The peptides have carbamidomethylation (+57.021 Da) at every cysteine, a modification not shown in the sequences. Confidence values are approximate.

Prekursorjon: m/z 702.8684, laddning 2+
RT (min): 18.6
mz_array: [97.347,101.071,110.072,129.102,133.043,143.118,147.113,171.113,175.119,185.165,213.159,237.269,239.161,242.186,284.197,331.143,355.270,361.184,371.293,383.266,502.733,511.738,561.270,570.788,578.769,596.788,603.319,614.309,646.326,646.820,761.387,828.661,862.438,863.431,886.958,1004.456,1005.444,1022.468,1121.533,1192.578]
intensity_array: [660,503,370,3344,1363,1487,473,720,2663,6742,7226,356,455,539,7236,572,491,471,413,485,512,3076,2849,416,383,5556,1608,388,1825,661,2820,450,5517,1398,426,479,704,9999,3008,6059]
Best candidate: IVAVCTSANKGER, 0.99
Modifications: only the fixed ones
Formula: C57H101N19O20S
Mass error: +2.2 ppm
Explained intensity: 87%
Bonds covered: 9 of 12
Neutral mass: 1403.722 Da
Marked peaks:
1022.468 y9
284.197 b3
213.159 b2
185.165 a2
1192.578 y11
596.788 y11^2+
862.438 y8
511.738 y9^2+
1121.533 y10
561.270 y10^2+
761.387 y7
175.119 y1
646.326 y12^2+
603.319 y5
143.118 internal-VA-28
133.043 C(cam) immonium
171.113 internal-VA
1005.444 y9-17
331.143 internal-AVC
502.733 y9-18^2+
355.270 a4
383.266 b4
1004.456 y9-18
361.184 y3

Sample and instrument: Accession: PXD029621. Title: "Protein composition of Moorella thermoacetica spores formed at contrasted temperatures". Material from Moorella thermoacetica ATCC 39073 was analysed. Spores lysed by bead beating, proteins given a short SDS-PAGE migration and in-gel trypsin digestion; nanoLC C18 75-min gradient on a Q Exactive Plus, data-dependent HCD, label-free spectral counting. Protein digestion was performed with trypsin. MS/MS on Exactive Plus, fragmentation by HCD.